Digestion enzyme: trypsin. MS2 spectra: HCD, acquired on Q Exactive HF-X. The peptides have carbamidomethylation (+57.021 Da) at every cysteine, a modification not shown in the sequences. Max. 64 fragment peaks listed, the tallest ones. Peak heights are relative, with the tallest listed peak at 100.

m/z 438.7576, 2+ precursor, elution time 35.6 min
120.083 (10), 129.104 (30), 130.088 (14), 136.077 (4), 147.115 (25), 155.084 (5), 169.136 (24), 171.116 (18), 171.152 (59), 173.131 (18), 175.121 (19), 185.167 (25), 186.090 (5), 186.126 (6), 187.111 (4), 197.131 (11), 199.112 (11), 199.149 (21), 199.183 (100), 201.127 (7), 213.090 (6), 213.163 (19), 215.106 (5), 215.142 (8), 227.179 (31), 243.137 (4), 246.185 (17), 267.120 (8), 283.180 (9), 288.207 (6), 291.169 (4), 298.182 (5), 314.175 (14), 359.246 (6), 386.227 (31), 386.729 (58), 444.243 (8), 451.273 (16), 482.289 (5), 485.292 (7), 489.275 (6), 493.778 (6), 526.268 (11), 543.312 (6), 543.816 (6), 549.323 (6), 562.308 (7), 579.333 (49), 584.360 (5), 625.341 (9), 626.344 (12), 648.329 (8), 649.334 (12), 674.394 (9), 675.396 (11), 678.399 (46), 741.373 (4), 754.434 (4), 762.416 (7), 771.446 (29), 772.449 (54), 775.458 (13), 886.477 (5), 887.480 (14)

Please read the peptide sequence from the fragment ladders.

Taking the precursor at m/z 438.7576 with its charge of 2+, we get a neutral mass of 875.501 Da.

From the C-terminus, the y series, with water plus one proton (19.018) as its origin:
y1 175.121: +156.103 = R
y2 288.207: +113.086 = L/I
y3 451.273: +163.066 = Y
y4 579.333: +128.060 = Q
y5 678.399: +99.066 = V
y6 775.458: +97.059 = P
Difference between MH+ and the last y ion: 101.05 = T

b fragments, read from the N-terminus, starting with one proton (1.007):
b2 199.112: +198.105 = a mass that would fit P + T
b3 298.182: +99.070 = V

The matched sequence, TPVQYLR, has a theoretical mass of 875.487 Da. The ladders do not distinguish L from I.

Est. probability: 0.99
What each peak is:
ion	m/z
immonium Y	136.077
a2	171.116
y1	175.121
b2	199.112
y2	288.207
b3	298.182
y3	451.273
y4-NH3	562.308
y4	579.333
y5	678.399
y6	775.458
Probably co-isolated: IIVVDPGKNEVK/3 at m/z 437.60, with y1 147.115, b2 227.179, y2 246.185, y4 489.275, y6 674.394, y7 771.446, y8 886.477